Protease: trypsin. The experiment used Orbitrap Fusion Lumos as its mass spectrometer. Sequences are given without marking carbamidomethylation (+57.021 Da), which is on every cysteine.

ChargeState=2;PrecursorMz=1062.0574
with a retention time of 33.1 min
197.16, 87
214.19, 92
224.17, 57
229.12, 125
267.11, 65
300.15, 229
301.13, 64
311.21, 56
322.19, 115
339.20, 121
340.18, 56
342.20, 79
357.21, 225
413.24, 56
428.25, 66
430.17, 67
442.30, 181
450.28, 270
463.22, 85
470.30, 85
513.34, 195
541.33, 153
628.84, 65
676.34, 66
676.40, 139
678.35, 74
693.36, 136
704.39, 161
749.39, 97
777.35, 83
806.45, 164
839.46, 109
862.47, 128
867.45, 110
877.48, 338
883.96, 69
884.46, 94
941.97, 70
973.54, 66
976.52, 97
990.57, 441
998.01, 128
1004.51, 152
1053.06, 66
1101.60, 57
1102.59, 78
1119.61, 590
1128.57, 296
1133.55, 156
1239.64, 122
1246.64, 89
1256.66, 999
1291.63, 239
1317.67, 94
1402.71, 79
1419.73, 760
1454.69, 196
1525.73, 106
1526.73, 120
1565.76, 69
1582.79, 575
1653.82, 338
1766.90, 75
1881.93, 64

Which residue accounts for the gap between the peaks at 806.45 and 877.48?
Subtraction gives 71.03, which matches the residue mass of alanine (A) (71.04).

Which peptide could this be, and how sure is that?
KLDLAYYHELALNEFRK
ID confidence: 99%

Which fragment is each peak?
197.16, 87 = ?
214.19, 92 = a2+
224.17, 57 = b2-H2O+
229.12, 125 = int(LD)
267.11, 65 = int(HE)
300.15, 229 = int(DLA)
301.13, 64 = int(YH)
311.21, 56 = ?
322.19, 115 = ?
339.20, 121 = b3-H2O+
340.18, 56 = b3-NH3+
342.20, 79 = int(LDL)
357.21, 225 = b3+
413.24, 56 = int(LDLA)
428.25, 66 = ?
430.17, 67 = int(YHE)
442.30, 181 = a4+
450.28, 270 = y3+
463.22, 85 = int(DLAY)
470.30, 85 = b4+
513.34, 195 = a5+
541.33, 153 = b5+
628.84, 65 = y10++
676.34, 66 = y5-NH3+
676.40, 139 = a6+
678.35, 74 = ?
693.36, 136 = y5+
704.39, 161 = b6+
749.39, 97 = ?
777.35, 83 = ?
806.45, 164 = y6+
839.46, 109 = a7+
862.47, 128 = ?
867.45, 110 = b7+
877.48, 338 = y7+
883.96, 69 = y14++
884.46, 94 = y14++ 13C
941.97, 70 = ?
973.54, 66 = y8-NH3+
976.52, 97 = a8+
990.57, 441 = y8+
998.01, 128 = y16++
1004.51, 152 = b8+
1053.06, 66 = p-H2O++
1101.60, 57 = y9-H2O+
1102.59, 78 = y9-NH3+
1119.61, 590 = y9+
1128.57, 296 = ?
1133.55, 156 = b9+
1239.64, 122 = y10-NH3+
1246.64, 89 = b10+
1256.66, 999 = y10+
1291.63, 239 = ?
1317.67, 94 = b11+
1402.71, 79 = y11-NH3+
1419.73, 760 = y11+
1454.69, 196 = ?
1525.73, 106 = ?
1526.73, 120 = ?
1565.76, 69 = y12-NH3+
1582.79, 575 = y12+
1653.82, 338 = y13+
1766.90, 75 = y14+
1881.93, 64 = y15+

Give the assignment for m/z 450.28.
That's y3+ at m/z 450.28, in other words the last 3 residues (FRK), charge 1+.